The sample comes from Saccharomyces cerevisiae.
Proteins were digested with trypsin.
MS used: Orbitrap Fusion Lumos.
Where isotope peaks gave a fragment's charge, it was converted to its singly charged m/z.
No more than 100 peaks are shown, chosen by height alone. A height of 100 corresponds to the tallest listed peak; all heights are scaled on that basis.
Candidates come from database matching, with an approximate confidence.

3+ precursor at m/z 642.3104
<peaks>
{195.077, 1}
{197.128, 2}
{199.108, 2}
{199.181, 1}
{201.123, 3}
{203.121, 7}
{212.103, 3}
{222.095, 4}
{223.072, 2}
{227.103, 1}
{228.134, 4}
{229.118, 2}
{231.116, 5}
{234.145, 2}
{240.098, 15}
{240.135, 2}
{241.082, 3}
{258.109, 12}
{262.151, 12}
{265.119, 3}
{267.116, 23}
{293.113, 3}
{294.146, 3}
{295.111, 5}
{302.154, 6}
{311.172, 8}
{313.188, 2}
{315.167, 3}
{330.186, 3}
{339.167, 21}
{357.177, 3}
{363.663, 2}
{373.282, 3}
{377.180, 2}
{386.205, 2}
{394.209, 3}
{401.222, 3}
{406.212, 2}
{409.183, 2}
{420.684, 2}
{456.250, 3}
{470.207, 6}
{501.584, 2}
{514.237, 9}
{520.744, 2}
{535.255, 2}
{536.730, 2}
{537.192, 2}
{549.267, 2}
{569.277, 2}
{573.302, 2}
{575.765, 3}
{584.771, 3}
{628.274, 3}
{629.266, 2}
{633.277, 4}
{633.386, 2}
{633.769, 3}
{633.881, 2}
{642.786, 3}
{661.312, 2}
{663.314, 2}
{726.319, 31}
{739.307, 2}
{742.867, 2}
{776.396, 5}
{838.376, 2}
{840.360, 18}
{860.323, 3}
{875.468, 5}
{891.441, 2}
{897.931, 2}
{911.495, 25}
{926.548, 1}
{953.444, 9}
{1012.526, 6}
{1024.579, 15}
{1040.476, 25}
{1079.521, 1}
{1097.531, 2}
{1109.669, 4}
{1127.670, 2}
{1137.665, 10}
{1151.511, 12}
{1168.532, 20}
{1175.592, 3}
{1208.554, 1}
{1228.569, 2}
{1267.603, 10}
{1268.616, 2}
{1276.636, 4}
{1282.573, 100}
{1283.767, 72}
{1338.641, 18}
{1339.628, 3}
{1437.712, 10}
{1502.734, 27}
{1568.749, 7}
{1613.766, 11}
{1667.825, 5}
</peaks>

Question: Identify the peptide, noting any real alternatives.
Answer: EQVMVAVQSLNPDHDSR (firm)

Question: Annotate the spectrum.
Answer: 726.319 [y6+], 1040.476 [y9+], 339.167 [b3-H2O+], 1168.532 [y10+], 840.360 [y7+], 1338.641 [y12+], 240.098 [b2-H2O+], 258.109 [b2+], 262.151 [y2+], 1151.511 [y10-NH3+], 1267.603 [y11+], 1437.712 [y13+], 953.444 [y8+], 514.237 [y4+], 1568.749 [y14+], 470.207 [b4-H2O+], 302.154 [internal MVA], 1667.825 [y15+], 401.222 [internal VMVA], 357.177 [b3+], 584.771 [y10++], 330.186 [internal VMV], 575.765 [y10-H2O++], 315.167 [internal VQS], 241.082 [b2-NH3+], 377.180 [y3+], 520.744 [y9++], 629.266 [y5+], 569.277 [b5-H2O+], 661.312 [y12-NH3++], 420.684 [y7++], 1268.616 [y11+ 13C], 363.663 [y6++], 386.205 [internal AVQS]

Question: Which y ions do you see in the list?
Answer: y2, y3, y4, y5, y6, y7, y8, y9, y10, y11, y12, y13, y14 and y15.

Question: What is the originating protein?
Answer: Bud site selection protein 6 (BUD6, P41697), residues 706 to 722.

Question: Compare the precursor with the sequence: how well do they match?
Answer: Referenced to the computed m/z of 642.3109, the error is -0.8 ppm.